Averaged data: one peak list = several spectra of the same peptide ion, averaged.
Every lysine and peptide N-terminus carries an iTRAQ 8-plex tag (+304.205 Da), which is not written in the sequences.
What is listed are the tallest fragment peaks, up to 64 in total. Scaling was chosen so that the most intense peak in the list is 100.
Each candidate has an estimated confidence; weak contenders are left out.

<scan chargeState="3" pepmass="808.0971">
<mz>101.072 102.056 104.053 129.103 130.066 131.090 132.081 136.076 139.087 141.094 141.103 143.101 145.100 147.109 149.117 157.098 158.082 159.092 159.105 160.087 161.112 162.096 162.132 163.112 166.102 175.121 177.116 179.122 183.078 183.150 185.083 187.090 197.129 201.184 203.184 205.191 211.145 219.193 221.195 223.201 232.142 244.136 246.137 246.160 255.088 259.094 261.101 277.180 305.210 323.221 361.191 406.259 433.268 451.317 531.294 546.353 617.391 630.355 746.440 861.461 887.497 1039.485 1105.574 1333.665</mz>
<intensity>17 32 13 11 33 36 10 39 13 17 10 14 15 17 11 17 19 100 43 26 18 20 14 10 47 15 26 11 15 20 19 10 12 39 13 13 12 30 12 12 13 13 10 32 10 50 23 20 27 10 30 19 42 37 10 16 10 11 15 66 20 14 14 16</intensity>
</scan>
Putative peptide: WISDTESELGLGTVVAVDAR
Confidence: 90%
Modified residues: only the fixed ones; Share of listed intensity explained: 19%; Stretches of unproven order: W1-L11, G12-V14, A16-V17
Assignments: 175.121 is y1+ +R | 246.160 is y2+ +A | 361.191 is y3+ +D | 531.294 is y5+ +AV | 630.355 is y6+ +V | 887.497 is y9+ +GTV | 1105.574 is b7-H2O+ | 102.056 is immonium E | 159.092 is immonium W

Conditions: The biological material was derived from Escherichia coli. How were the ions fragmented? By HCD.